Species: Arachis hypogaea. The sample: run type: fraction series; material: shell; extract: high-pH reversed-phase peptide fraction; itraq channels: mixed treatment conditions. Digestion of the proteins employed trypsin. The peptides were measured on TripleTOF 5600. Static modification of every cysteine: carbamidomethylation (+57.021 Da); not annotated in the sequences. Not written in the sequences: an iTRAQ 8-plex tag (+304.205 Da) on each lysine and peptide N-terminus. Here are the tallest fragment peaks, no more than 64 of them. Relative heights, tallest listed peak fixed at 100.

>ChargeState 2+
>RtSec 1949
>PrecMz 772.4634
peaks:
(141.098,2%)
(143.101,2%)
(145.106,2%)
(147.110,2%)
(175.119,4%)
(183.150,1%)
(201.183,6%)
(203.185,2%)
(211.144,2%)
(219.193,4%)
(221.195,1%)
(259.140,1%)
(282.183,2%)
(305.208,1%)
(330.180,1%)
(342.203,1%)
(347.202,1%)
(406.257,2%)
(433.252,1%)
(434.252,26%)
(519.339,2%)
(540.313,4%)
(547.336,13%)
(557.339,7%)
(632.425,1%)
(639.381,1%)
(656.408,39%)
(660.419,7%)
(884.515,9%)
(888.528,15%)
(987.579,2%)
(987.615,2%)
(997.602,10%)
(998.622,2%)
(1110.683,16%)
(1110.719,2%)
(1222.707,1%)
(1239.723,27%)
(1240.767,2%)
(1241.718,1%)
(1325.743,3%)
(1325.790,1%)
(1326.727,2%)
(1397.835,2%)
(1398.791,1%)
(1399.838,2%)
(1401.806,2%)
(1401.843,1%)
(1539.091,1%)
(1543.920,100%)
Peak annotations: 175.119 is y1 | 211.144 is int(PL) | 259.140 is y2-NH3 | 330.180 is y3-NH3 | 342.203 is int(IID) | 347.202 is y3 | 406.257 is a1 | 434.252 is b1 | 519.339 is a2 | 540.313 is y5-NH3 | 547.336 is b2 | 557.339 is y5 | 632.425 is a3 | 639.381 is y6-NH3 | 656.408 is y6 | 660.419 is b3 | 884.515 is y8 | 888.528 is b5 | 997.602 is y9 | 1110.683 is y10 | 1543.920 is precursor
Best match: EIIIDVPLATR (confidence 99%)
Modifications: only the fixed ones
Error: -10.7 ppm
Backbone bonds with an ion: 7 of 10
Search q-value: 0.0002
Observed mass: 1542.912 Da